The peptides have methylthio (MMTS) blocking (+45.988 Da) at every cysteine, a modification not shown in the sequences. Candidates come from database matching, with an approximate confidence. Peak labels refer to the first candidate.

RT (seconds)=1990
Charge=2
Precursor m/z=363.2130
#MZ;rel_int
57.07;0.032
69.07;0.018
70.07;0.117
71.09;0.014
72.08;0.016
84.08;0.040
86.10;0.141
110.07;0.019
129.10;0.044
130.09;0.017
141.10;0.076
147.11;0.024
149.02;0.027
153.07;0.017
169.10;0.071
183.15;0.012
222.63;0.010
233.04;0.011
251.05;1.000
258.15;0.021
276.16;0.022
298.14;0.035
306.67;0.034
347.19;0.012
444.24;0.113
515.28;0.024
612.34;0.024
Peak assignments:
147.11,y1 +K
276.16,y2 +E
347.19,y3 +A
515.28,y5 +PA
258.15,y5++
612.34,y6 +P
306.67,y6++
129.10,y1-H2O
130.09,y1-NH3
183.15,a2
70.07,imm P
84.08,imm K-NH3
86.10,imm L/I
First choice: LPPAAEK
Match confidence: probable
Could also be: none in contention
Elemental formula: C33H56N8O10
Theoretical neutral mass: 724.4119 Da
Cleavages seen: 5 of 6
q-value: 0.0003
Source protein: Laminin subunit alpha-4 (LAMA4, Q16363)
Position in protein: 60-66
Taxon: Homo sapiens

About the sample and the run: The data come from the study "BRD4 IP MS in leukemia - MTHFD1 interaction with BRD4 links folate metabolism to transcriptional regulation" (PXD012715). Source species: Homo sapiens. Sample details: material: nuclear extract of leukemia cells; treatment: anti-BRD4 pull-down; extract: BRD4 immunopurification, on-bead digest. The digest was prepared with trypsin. The spectra come from Q Exactive, and fragmentation was by HCD.